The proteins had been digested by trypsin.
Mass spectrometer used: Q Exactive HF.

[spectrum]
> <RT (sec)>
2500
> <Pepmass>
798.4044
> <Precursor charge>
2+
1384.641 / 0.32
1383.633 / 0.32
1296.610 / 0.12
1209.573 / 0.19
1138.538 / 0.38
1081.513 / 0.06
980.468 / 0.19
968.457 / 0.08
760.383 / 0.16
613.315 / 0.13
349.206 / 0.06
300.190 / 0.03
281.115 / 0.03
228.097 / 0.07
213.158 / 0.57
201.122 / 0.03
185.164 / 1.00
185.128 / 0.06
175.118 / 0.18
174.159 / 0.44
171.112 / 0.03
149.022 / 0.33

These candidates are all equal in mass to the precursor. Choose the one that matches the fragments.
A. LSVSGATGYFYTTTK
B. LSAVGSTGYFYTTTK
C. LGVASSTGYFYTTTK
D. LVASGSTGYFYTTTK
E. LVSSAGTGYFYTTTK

LVSSAGTGYFYTTTK, choice E.

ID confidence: near certain
Explained peaks: 185.164 is a2 | 213.158 is b2 | 300.190 is b3 | 349.206 is y3 | 613.315 is y5 | 760.383 is y6 | 980.468 is y8 | 1081.513 is y9 | 1138.538 is y10 | 1209.573 is y11 | 1296.610 is y12 | 1383.633 is y13 | 1384.641 is y13 M+1